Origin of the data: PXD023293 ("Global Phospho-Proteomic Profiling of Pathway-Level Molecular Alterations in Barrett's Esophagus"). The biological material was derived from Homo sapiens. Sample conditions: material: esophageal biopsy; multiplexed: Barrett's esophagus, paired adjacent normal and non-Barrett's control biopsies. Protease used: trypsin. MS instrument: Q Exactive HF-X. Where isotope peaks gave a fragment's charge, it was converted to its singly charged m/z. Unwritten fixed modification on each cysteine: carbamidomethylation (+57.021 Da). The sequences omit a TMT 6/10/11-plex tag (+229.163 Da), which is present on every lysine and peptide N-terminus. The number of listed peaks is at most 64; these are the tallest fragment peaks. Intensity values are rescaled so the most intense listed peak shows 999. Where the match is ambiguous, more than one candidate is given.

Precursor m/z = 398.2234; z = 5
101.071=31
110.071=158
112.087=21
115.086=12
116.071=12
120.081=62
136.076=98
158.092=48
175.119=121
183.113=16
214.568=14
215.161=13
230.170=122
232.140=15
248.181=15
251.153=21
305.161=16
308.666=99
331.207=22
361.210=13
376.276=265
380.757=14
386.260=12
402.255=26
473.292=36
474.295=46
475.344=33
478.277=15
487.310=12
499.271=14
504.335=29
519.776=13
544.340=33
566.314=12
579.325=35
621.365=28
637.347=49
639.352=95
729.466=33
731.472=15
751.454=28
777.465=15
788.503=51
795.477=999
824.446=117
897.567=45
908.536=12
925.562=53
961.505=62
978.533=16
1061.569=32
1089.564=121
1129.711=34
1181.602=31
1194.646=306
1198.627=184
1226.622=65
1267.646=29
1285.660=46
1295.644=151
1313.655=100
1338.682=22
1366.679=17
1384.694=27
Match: ERPPDHQHSAQVK
Estimated probability: 99%
Modifications: only the fixed ones | Chemical formula: C80[13C]8H141N25[15N]2O25 | Error: +0.3 ppm | Bonds covered: 8 of 12 | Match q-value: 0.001 | Protein match: Extended synaptotagmin-2 (ESYT2, A0FGR8) | Protein's organism: Homo sapiens
Annotated peaks:
y1: 376.276
y2: 475.344
b5: 824.446
b6: 961.505
b7: 1089.564
b8: 1226.622
b9: 1313.655
b10: 1384.694
b9-18: 1295.644
b10-18: 1366.679
a7: 1061.569
a8: 1198.627
a9: 1285.660
imm. Q: 101.071
imm. H: 110.071
imm. R-17: 112.087
intact tag: 230.170